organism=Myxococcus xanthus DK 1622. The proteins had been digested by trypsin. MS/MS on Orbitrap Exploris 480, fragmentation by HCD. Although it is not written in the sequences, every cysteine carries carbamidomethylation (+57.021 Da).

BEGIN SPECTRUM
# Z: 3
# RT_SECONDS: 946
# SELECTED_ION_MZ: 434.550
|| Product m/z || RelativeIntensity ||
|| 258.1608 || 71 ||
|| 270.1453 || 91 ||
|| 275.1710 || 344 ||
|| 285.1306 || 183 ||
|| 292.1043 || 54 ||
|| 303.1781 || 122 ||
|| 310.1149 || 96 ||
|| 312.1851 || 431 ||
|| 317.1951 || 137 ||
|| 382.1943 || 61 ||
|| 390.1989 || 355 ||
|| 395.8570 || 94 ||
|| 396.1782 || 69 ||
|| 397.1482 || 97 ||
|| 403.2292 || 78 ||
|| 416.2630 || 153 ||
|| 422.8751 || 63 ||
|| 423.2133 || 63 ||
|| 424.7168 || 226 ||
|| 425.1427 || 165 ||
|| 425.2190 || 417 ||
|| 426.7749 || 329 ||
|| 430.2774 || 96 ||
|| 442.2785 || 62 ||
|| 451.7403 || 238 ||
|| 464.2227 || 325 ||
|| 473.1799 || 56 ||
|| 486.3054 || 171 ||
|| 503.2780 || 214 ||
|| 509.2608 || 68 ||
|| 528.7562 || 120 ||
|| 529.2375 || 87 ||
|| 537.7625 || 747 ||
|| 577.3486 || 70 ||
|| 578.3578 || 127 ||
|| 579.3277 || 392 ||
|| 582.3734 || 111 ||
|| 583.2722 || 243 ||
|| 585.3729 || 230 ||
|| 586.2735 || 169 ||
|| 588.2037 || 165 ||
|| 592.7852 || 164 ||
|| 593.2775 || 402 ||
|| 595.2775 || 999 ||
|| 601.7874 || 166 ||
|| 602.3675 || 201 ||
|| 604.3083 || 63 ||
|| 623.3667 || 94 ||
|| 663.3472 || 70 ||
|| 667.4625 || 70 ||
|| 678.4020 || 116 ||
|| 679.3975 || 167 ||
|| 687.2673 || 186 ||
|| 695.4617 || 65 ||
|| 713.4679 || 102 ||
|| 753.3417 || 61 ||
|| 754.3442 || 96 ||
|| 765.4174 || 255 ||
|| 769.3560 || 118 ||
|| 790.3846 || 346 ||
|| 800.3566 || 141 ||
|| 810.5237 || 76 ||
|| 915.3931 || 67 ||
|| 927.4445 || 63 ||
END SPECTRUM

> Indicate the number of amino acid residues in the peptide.
The peptide has 10 residues.

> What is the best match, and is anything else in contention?
VQFHWDREGK - 0.98

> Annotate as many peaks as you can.
464.2227: y7(2+), 528.7562: y8-18(2+), 529.2375: y8-17(2+), 537.7625: y8(2+), 592.7852: y9-18(2+), 593.2775: y9-17(2+), 595.2775: int(HWDR), 601.7874: y9(2+), 604.3083: y5, 790.3846: y6, 927.4445: y7